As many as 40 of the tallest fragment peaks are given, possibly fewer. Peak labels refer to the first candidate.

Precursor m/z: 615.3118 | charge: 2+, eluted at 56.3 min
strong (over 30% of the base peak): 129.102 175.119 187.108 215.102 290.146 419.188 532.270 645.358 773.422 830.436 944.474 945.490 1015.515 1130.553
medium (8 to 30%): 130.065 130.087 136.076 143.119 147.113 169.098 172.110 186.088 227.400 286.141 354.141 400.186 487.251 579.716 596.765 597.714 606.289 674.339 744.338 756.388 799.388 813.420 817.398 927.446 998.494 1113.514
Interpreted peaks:
175.119	y1
186.088	int AN
187.108	a2
215.102	b2
286.141	b3
290.146	y2
400.186	b4
419.188	y3
532.270	y4
645.358	y5
756.388	y6-NH3
773.422	y6
813.420	y7-NH3
830.436	y7
927.446	y8-NH3
944.474	y8
998.494	y9-NH3
1015.515	y9
1113.514	y10-NH3
1130.553	y10
Assignment: VDANGQLIEDR
P(correct): 99%
Molecular formula: C50H84N16O20
Calculated mass: 1228.6048 Da
Explained intensity: 70%
Bonds covered: 10 of 10
Neutral mass: 1228.609 Da

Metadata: Sample organism: Streptococcus pneumoniae D39. The sample: strain: D39; material: cell lysate; medium: C+Y medium; time: exponential phase (OD600 0.2); extract: GFP-Trap pull-down. Enzyme used for proteolysis: trypsin. The instrument was Orbitrap Exploris 480.